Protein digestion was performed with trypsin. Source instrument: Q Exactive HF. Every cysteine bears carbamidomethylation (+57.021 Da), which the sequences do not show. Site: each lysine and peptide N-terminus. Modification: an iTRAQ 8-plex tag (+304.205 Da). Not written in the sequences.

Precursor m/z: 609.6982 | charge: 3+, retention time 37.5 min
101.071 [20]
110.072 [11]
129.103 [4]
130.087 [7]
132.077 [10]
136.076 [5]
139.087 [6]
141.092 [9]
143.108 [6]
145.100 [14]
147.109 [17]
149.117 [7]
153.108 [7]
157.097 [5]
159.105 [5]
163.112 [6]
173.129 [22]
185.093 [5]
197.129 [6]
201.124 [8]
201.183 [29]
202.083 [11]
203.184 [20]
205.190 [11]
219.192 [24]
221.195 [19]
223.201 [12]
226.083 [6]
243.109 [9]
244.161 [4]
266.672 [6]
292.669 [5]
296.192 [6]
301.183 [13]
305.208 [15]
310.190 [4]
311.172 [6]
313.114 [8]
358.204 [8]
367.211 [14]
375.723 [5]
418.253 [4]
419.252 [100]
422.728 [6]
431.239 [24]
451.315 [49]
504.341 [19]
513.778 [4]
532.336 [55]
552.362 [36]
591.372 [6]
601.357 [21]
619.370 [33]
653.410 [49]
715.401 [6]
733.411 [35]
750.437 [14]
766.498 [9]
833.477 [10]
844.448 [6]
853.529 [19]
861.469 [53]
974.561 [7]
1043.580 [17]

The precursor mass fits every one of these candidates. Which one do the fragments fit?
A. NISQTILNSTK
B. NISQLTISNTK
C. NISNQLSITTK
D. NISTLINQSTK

C: NISNQLSITTK. Per candidate, the matched b and y ions number 5 for A, 5 for B, 11 for C and 5 for D.

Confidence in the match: high, 99%
Fragment matches:
101.071: Imm-Q
173.129: int(IS-CO)
201.124: int(IS)
202.083: int(SN)
243.109: int(NQ)
418.253: y5-H2O 2+
419.252: b1
451.315: y1
504.341: a2
532.336: b2
552.362: y2
591.372: a3
601.357: b3-H2O
619.370: b3
653.410: y3
715.401: b4-H2O
733.411: b4
766.498: y4
833.477: a5
844.448: b5-NH3
853.529: y5
861.469: b5
974.561: b6
1043.580: b7-H2O